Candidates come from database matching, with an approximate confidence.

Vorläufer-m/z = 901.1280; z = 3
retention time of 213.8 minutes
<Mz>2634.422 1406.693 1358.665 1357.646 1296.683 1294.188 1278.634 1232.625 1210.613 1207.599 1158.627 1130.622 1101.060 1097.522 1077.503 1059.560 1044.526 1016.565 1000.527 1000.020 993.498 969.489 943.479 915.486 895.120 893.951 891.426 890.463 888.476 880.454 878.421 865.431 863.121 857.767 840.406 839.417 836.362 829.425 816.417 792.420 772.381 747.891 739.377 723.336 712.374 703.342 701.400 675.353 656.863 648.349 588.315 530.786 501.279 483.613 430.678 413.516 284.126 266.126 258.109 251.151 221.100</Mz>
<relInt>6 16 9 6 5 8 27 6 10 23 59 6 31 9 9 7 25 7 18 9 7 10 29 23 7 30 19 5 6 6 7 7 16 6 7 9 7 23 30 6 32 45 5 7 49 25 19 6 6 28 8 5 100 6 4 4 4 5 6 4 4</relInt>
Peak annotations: 501.279 is y4 | 703.342 is y6 | 816.417 is y7 | 915.486 is y8 | 1044.526 is y9 | 1207.599 is y10 | 1278.634 is y11 | 1406.693 is y12 | 772.381 is y13++ | 1059.560 is b9 | 1158.627 is b10 | 648.349 is b11++ | 712.374 is b12++ | 747.891 is b13++ | 829.425 is b14++ | 893.951 is b15++ | 943.479 is b16++ | 1000.020 is b17++ | 1101.060 is b19++ | 739.377 is b13-NH3++ | 895.120 is precursor-H2O+++ | 266.126 is int HQ | 1000.527 is b17++ isotope
Top candidate: SQAERLFNLVHQAYEVLSDPQTR, probability 0.90
Formula: C118H185N35O38 | Precursor mass error: +0.1 ppm | Share of listed intensity explained: 70% | Cleavages seen: 10 of 22 | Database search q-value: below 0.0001

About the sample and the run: Taxon: Mus musculus. Experimental condition: material: primary hepatocytes; genotype: liver-specific Cluh knockout. Proteins were cut into peptides with trypsin. Acquisition: HCD on Q Exactive.